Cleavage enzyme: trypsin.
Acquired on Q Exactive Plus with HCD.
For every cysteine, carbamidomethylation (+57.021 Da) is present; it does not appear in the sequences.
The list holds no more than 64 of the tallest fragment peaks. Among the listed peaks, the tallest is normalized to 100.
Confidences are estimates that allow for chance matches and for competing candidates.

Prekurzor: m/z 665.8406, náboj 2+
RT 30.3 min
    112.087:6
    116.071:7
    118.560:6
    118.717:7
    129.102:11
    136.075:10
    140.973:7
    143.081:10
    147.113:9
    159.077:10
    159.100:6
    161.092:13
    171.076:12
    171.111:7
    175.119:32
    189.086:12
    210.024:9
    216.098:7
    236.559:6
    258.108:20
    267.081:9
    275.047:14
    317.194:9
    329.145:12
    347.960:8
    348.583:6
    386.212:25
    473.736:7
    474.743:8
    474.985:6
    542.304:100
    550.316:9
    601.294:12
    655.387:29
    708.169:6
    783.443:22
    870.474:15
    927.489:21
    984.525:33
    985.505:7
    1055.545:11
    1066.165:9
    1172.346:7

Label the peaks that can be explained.
y1+ +R 175.119, y3+ +AA 317.194, y6+ +PGA 542.304, y7+ +L 655.387, y8+ +Q 783.443, y9+ +S 870.474, y10+ +G 927.489, y11+ +G 984.525, y12+ +A 1055.545, b2+ +ST 189.086, b2-H2O+ 171.076, b3-H2O+ 258.108, b4-H2O+ 329.145, a2+ 161.092, AA internal 143.081, SA internal 159.077, SQ internal 216.098, imm R-NH3 112.087

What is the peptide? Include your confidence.
STSAGGSQLPGAAAR (99%)

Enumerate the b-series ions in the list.
b2.

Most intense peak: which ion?
The peak at m/z 542.304 belongs to y6+, i.e. the last 6 residues (PGAAAR), charge 1+.